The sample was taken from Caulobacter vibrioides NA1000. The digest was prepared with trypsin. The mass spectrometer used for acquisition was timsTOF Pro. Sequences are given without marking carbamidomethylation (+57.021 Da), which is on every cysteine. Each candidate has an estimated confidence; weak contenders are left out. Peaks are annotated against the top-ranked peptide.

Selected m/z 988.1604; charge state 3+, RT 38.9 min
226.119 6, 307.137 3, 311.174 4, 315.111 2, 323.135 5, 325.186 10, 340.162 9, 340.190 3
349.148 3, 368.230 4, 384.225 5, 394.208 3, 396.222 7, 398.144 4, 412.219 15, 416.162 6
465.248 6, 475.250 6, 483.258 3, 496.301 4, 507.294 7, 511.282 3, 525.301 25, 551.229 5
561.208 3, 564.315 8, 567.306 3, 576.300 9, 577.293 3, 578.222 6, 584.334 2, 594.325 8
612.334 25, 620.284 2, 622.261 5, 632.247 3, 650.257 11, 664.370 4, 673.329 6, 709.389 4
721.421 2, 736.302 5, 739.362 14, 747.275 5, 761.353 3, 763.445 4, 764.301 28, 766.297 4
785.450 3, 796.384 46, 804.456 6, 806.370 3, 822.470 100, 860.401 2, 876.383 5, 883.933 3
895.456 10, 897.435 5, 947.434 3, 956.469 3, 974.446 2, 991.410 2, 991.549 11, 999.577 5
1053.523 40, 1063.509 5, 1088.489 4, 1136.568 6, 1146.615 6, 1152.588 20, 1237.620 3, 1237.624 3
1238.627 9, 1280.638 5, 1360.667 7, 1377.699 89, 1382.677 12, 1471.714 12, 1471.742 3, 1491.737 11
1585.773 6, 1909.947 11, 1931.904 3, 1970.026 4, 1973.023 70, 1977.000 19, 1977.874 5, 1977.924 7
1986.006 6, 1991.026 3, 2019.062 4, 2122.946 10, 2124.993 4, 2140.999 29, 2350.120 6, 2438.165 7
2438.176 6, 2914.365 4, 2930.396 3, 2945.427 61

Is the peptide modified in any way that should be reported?
No modifications to list.

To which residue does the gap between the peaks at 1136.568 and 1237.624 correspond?
Delta = 101.056; match: threonine (T) (residue mass 101.048).

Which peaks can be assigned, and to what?
ion	m/z
y5	475.25
y6 +T	576.30
y7 +Y	739.36
y8 +G	796.38
y9 +V	895.46
y11 +AS	1053.52
y12 +V	1152.59
y13 +Q	1280.64
y14 +P	1377.70
y15 +N	1491.74
y21	2141.00
y24 +SPI	2438.17
y27++ +NVL	1382.68
b4	412.22
b5 +L	525.30
b6 +S	612.33
b7 +P	709.39
b8 +I	822.47
b11 +PGC	1136.57
b12 +T	1237.62
b14 +YA	1471.71
b15 +N	1585.77
b18 +PQV	1909.95
y14-NH3	1360.67
b4-H2O	394.21
b5-H2O	507.29
b6-H2O	594.33
b8-H2O	804.46
a4	384.23
int PQ	226.12
int PNV	311.17
int PGC	315.11
int PQV	325.19
int NPQ	340.16
int YAN	349.15
int PQVA	396.22
int PGCT	416.16
int PQVAS	483.26
int PGCTYA	650.26

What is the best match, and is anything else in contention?
TPNVLSPIPGCTYANPQVASVGYTEAGAK
Reliability: secure, 99%
Competing matches: none close

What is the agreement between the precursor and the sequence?
theoretical_mz=988.1587; error=+1.7 ppm.

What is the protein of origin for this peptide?
Dihydrolipoyl dehydrogenase (CCNA_01805, A0A0H3C955), residues 340 to 368.

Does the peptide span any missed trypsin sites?
There are none.

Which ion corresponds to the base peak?
The ion b8 gives the peak at m/z 822.470; it corresponds to the first 8 residues (TPNVLSPI), charge 1+.